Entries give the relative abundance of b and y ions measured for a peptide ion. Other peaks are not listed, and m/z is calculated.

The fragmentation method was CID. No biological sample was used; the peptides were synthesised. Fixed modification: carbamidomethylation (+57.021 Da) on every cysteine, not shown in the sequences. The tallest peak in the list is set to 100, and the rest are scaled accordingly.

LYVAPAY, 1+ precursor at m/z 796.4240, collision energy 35
253.118	3	y2
277.155	3	b2
350.171	100	y3
376.223	8	b3
421.208	25	y4
447.260	13	b4
520.277	7	y5
544.313	6	b5
615.350	34	b6
683.340	1	y6

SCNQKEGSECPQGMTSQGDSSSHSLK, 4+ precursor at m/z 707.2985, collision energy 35
248.070	3	b2
490.171	3	b4
510.706	4	b9++
549.586	45	y16+++
566.765	1	y11++
590.721	15	b10++
602.930	15	y17+++
617.289	3	y12++
618.266	2	b5
645.944	2	y18+++
674.955	1	y19+++
682.809	4	y13++
693.962	5	y20+++
711.320	2	y14++
731.788	2	b13++
736.976	1	y21+++
745.384	2	y7
747.309	2	b6
775.349	3	y15++
779.674	7	y22+++
804.331	2	b7
822.360	4	y23+++
823.876	100	y16++
860.411	44	y8
891.362	2	b8
903.891	17	y17++
917.432	5	y9
968.412	2	y18++
1020.405	4	b9
1040.439	1	y20++
1180.436	7	b10

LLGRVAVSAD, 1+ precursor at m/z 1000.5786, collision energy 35
440.298	19	b4
539.366	4	b5
610.404	9	b6
709.472	22	b7
717.389	6	y7
774.410	18	y8
796.504	15	b8
867.541	100	b9
887.495	7	y9